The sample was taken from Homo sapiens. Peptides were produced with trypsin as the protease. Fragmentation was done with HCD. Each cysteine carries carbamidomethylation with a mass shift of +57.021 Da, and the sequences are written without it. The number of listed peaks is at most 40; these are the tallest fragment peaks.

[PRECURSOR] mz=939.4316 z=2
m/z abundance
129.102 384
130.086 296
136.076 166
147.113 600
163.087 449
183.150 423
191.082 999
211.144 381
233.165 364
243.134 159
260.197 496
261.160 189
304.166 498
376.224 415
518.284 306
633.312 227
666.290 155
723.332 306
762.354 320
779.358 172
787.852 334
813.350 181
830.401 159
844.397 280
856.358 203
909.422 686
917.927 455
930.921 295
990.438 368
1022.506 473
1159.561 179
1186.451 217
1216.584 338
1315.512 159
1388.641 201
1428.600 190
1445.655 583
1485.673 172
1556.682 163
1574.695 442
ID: [Carbamyl]-FIEGGDGHLFEDEEIK, 0.99
Elemental formula: C83H120N20O30 | Monoisotopic mass: 1876.8479 Da | Error: +0.4 ppm | Intensity explained: 73% | Source protein: Periostin (POSTN, Q15063) | Protein positions: 790-805 | Taxon: Homo sapiens | Observed mass: 1876.849 Da | Residues whose order the peaks leave open: G5-D6
Interpreted peaks:
- y1, 147.113
- y2, 260.197
- y4, 518.284
- y5, 633.312
- y6, 762.354
- y7, 909.422
- y8, 1022.506
- y9, 1159.561
- y10, 1216.584
- y12, 1388.641
- y13, 1445.655
- y13²⁺, 723.332
- y14, 1574.695
- y14²⁺, 787.852
- y15²⁺, 844.397
- b1, 191.082
- b2, 304.166
- b8, 856.358
- y1-H2O, 129.102
- y1-NH3, 130.086
- y14-H2O, 1556.682
- a1, 163.087
- p-NH3²⁺, 930.921
- int(LF-CO), 233.165
- int(IE), 243.134
- int(LF), 261.160